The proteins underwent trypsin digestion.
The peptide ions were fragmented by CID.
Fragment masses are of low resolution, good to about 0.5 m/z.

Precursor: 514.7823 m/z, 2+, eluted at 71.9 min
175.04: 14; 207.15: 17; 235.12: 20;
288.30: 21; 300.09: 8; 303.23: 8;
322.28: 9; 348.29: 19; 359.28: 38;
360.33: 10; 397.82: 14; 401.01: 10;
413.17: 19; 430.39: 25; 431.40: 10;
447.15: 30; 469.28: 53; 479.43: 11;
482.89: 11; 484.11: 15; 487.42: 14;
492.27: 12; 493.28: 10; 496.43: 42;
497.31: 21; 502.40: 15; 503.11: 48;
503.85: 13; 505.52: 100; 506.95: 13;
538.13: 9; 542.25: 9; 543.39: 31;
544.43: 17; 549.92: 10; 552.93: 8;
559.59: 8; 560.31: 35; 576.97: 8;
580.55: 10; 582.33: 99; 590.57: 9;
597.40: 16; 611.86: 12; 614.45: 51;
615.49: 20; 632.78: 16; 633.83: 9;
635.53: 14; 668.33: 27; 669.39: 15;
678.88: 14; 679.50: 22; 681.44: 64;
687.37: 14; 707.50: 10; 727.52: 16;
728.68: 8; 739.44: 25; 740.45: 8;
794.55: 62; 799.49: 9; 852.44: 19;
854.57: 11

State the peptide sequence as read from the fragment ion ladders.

Neutral precursor mass: 1027.550 Da, from m/z 514.7823 at charge 2+.

Take water plus a proton (19.018) as the start and read the y series from the C-terminus:
y1 175.04: +156.02 = R
y2 322.28: +147.24 = a mass that would fit F, or M(+15.99)
y3 469.28: +147.00 = F
y4 582.33: +113.05 = L/I
y5 681.44: +99.11 = V
y6 794.55: +113.11 = L/I
Interval from the last y ion to the full peptide (MH+): 234.01 = residues left unassigned

b series, reading in from the N-terminus, initial value a proton (1.007):
b 235.12: +234.11 = residues left unassigned
b 348.29: +113.17 = L/I
b 447.15: +98.86 = V
b 560.31: +113.16 = L/I
b 707.50: +147.19 = F
b 854.57: +147.07 = a mass that would fit F, or M(+15.99)
Final b -> MH+ less water: 155.98 = R

These singly charged ions give only part of the sequence: [gap 234.11]LVLF[gap 147.07]R. Each L may be isoleucine.

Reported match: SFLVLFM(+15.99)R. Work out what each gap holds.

The gap of 234.11 is SF, calculated 234.100.
The gap of 147.07 is M(+15.99), calculated 147.035.
Peptide mass: 1027.552 Da (calculated).

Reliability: firm, 99%
Annotated peaks:
505.52  parent-H2O²⁺
582.33  y4
681.44  y5
794.55  y6
469.28  y3
560.31  b5
447.15  b4
235.12  b2
348.29  b3
207.15  a2
175.04  y1
397.82  y6²⁺
854.57  b7
707.50  b6
322.28  y2